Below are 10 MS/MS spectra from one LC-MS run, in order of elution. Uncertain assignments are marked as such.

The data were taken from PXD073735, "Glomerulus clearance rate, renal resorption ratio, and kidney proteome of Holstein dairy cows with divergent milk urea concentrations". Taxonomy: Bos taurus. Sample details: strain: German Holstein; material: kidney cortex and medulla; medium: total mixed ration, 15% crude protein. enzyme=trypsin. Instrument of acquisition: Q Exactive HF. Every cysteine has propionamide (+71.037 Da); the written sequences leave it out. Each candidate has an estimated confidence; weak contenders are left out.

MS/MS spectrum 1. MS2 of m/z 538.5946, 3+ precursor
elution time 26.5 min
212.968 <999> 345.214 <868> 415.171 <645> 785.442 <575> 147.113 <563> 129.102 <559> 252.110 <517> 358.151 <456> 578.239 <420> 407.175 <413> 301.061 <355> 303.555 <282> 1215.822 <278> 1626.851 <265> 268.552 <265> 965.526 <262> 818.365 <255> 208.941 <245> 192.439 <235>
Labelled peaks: 147.113 -> y1, 345.214 -> y3, 785.442 -> y7, 252.110 -> b2, 358.151 -> b5 2+, 415.171 -> b6 2+, 129.102 -> y1-H2O, 578.239 -> internal NFYH(ox)
First choice: HNFYH(ox)NPELTPTK
How sure: 55%

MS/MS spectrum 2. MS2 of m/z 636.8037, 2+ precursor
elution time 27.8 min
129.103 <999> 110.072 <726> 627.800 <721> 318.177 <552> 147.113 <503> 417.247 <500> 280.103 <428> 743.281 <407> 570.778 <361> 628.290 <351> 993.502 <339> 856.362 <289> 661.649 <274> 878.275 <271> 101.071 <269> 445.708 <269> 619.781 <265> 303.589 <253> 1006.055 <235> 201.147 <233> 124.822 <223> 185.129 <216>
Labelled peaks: 147.113 -> y1, 318.177 -> y3, 417.247 -> y4, 993.502 -> y9, 280.103 -> b2, 743.281 -> b6, 856.362 -> b7, 129.103 -> y1-H2O, 627.800 -> precursor-H2O 2+, 628.290 -> precursor-NH3 2+, 101.071 -> immonium Q, 110.072 -> immonium H
First choice: (fo)-NHGQDYLVGNK
How sure: 85%
Bonds covered: 5 of 10
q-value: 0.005
Species: Bos taurus

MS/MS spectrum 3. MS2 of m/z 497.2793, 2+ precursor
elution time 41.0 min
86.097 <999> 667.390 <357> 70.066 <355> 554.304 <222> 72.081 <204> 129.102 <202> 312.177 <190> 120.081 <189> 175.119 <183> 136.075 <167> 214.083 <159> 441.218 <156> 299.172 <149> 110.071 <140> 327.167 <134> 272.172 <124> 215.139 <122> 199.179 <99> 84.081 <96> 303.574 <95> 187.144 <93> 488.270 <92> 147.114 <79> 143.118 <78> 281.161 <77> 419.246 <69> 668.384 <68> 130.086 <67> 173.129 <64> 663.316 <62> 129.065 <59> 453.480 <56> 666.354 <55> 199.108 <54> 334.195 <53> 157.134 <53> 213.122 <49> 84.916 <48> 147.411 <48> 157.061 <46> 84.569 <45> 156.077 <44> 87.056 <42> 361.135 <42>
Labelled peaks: 175.119 -> y1, 312.177 -> y2, 441.218 -> y3, 554.304 -> y4, 667.390 -> y5, 334.195 -> y5 2+, 419.246 -> y7 2+, 157.061 -> b1, 214.083 -> b2, 327.167 -> b3, 129.065 -> a1, 299.172 -> a3, 488.270 -> precursor-H2O 2+, 86.097 -> immonium L/I, 110.071 -> immonium H
First choice: (fo)-QGILLEHR
How sure: 90%
Bonds covered: 7 of 7
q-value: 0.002
Species: Bos taurus

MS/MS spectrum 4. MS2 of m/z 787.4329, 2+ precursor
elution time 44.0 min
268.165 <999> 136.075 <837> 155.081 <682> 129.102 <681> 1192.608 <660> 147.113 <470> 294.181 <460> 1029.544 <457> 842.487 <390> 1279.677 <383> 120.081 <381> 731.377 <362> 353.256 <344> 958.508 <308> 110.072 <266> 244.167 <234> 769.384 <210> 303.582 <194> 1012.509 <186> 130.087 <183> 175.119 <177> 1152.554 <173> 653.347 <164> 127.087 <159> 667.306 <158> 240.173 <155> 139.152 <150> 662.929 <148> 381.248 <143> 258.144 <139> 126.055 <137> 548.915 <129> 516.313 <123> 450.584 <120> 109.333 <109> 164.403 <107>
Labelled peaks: 147.113 -> y1, 294.181 -> y2, 731.377 -> y6, 958.508 -> y8, 1029.544 -> y9, 1192.608 -> y10, 653.347 -> y11 2+, 155.081 -> b2, 268.165 -> b3, 381.248 -> b4, 842.487 -> b8, 1279.677 -> b12, 129.102 -> y1-H2O, 130.087 -> y1-NH3, 127.087 -> a2, 240.173 -> a3, 353.256 -> a4, 120.081 -> immonium F, 136.075 -> immonium Y
First choice: GPLLYAARPPQDFK isolated at M+1
How sure: 99%
Bonds covered: 8 of 13
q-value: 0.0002
Species: Bos taurus

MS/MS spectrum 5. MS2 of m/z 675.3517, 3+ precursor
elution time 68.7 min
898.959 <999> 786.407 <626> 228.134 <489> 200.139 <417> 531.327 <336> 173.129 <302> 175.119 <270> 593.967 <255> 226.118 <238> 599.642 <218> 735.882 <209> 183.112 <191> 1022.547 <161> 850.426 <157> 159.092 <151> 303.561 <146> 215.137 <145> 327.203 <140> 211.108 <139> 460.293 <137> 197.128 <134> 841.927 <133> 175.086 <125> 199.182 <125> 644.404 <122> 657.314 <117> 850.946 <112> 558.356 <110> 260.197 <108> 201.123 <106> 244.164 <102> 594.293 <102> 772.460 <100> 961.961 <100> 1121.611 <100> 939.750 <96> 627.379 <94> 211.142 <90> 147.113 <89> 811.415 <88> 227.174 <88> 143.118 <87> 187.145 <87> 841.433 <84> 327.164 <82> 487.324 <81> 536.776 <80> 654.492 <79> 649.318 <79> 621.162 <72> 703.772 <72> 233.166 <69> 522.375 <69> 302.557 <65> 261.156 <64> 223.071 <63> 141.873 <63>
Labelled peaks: 175.119 -> y1, 460.293 -> y4, 531.327 -> y5, 644.404 -> y6, 772.460 -> y7, 536.776 -> y9 2+, 594.293 -> y10 2+, 735.882 -> y13 2+, 786.407 -> y14 2+, 850.426 -> y15 2+, 898.959 -> y16 2+, 599.642 -> y16 3+, 228.134 -> b2, 627.379 -> y6-NH3, 841.433 -> y15-H2O 2+, 841.927 -> y15-NH3 2+, 211.108 -> b2-NH3, 200.139 -> a2, 199.182 -> internal LI-CO, 226.118 -> internal PQ, 227.174 -> internal LI, 327.164 -> internal PQT
First choice: LNPQTGLIDYDQLALTAR, carrying a sodium ion in place of a proton (+21.982 Da) at an undetermined site
How sure: 90%
Species: Bos taurus

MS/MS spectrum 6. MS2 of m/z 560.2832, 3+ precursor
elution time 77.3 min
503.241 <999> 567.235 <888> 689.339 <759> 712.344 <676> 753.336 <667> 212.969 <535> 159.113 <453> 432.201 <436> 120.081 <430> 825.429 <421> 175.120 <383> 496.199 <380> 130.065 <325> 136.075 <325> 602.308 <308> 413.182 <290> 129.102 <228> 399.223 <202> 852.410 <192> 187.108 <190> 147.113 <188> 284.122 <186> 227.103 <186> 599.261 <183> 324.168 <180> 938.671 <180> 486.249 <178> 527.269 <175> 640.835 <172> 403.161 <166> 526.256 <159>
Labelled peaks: 175.120 -> y1, 496.199 -> y3, 567.235 -> y4, 284.122 -> y4 2+, 753.336 -> y6, 852.410 -> y7, 712.344 -> b5, 825.429 -> b6, 432.201 -> y3-CH4SO, 503.241 -> y4-CH4SO, 602.308 -> y5-CH4SO, 689.339 -> y6-CH4SO, 413.182 -> internal PEW, 486.249 -> internal WWL, 599.261 -> internal PEWW
First choice: LPEWWLVSVACM(ox)R isolated at M+2
How sure: 99%
Bonds covered: 6 of 12
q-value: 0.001
Species: Bos taurus

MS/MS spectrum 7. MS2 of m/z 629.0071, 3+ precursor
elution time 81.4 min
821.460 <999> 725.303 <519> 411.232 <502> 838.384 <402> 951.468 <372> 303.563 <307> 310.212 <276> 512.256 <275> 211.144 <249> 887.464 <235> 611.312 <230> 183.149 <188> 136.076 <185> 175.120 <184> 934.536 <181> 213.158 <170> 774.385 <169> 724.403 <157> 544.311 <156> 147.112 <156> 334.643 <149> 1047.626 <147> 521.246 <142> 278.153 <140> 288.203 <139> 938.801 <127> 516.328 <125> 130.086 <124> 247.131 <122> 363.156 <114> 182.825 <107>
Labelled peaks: 147.112 -> y1, 278.153 -> y2, 512.256 -> y4, 611.312 -> y5, 724.403 -> y6, 821.460 -> y7, 411.232 -> y7 2+, 934.536 -> y8, 1047.626 -> y9, 521.246 -> b4, 725.303 -> b6, 838.384 -> b7, 951.468 -> b8, 130.086 -> y1-NH3, 774.385 -> b7-CH4SO, 183.149 -> internal LP-CO, 211.144 -> internal LP, 213.158 -> internal LV, 310.212 -> internal PLV, 544.311 -> internal PLVYA, 136.076 -> immonium Y
First choice: M(diox)LLMM(ox)GLLLPLVYAMK
How sure: 55%
Next best: MLLM(diox)M(ox)GLLLPLVYAMK (25%); M(diox)LLM(ox)MGLLLPLVYAMK (10%)
The fragments leave the site open.
Species: Bos taurus

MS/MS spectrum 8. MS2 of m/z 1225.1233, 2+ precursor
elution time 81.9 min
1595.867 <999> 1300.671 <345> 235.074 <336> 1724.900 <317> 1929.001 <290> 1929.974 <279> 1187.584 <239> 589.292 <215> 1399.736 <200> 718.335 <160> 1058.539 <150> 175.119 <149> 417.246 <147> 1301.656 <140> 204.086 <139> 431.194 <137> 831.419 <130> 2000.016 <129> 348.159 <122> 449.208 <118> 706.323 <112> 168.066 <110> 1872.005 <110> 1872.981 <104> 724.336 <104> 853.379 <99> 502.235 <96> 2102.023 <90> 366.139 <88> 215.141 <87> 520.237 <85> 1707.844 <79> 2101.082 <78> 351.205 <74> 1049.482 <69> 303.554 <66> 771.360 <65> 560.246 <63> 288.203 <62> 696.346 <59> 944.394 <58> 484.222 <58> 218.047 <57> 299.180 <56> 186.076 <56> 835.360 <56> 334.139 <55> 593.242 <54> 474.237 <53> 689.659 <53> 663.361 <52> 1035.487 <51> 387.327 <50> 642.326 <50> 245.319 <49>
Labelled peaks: 175.119 -> y1, 288.203 -> y2, 417.246 -> y3, 589.292 -> y5, 718.335 -> y6, 831.419 -> y7, 1058.539 -> y9, 1187.584 -> y10, 1300.671 -> y11, 1399.736 -> y12, 1595.867 -> y14, 1724.900 -> y15, 1872.005 -> y16, 1929.001 -> y17, 2000.016 -> y18, 2101.082 -> y19, 235.074 -> b2, 348.159 -> b3, 449.208 -> b4, 520.237 -> b5, 724.336 -> b7, 853.379 -> b8, 1049.482 -> b10, 642.326 -> y11-NH3 2+, 431.194 -> b4-H2O, 502.235 -> b5-H2O, 706.323 -> b7-H2O, 835.360 -> b8-H2O, 215.141 -> internal IT, 334.139 -> internal GFE
First choice: SM(ox)ITAGFEPVVIENILEGDELR isolated at M+1
How sure: 99%
Bonds covered: 17 of 21
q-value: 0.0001
Species: Bos taurus

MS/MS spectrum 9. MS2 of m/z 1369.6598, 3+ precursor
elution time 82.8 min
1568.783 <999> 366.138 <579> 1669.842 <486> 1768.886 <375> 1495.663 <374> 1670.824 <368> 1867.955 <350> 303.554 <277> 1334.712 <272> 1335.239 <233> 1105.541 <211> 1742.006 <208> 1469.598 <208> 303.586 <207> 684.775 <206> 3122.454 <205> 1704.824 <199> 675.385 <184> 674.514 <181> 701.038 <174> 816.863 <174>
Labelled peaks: 1568.783 -> y14, 1669.842 -> y15, 1768.886 -> y16, 1867.955 -> y17, 1495.663 -> b13
First choice: SHPLDPINTEDFEQECGVGVVVTPEQIEEAVEAAINR isolated at M+1
How sure: 60%

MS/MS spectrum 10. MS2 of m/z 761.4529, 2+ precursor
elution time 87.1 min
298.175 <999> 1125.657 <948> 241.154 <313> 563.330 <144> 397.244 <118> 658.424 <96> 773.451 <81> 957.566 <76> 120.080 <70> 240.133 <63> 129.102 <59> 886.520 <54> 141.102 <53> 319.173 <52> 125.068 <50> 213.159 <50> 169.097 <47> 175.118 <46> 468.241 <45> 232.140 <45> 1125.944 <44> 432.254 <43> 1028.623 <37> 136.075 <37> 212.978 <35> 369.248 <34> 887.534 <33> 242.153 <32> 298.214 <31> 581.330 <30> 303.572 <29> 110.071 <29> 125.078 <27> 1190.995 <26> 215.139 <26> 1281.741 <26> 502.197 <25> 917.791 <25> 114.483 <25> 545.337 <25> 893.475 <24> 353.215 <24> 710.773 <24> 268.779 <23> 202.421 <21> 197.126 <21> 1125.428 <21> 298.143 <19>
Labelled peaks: 175.118 -> y1, 232.140 -> y2, 319.173 -> y3, 432.254 -> y4, 545.337 -> y5, 658.424 -> y6, 773.451 -> y7, 886.520 -> y8, 957.566 -> y9, 1028.623 -> y10, 1125.657 -> y11, 563.330 -> y11 2+, 1281.741 -> y13, 241.154 -> b2, 298.175 -> b3, 397.244 -> b4, 213.159 -> a2, 369.248 -> a4, 141.102 -> internal PA-CO, 169.097 -> internal PA, 197.126 -> internal VP, 240.133 -> internal PAA, 353.215 -> internal VGVP, 468.241 -> internal PAALD, 581.330 -> internal PAALDL
First choice: (fo)-LVGVPAALDLIISGR
How sure: 85%
Bonds covered: 13 of 14
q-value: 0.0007
Species: Bos taurus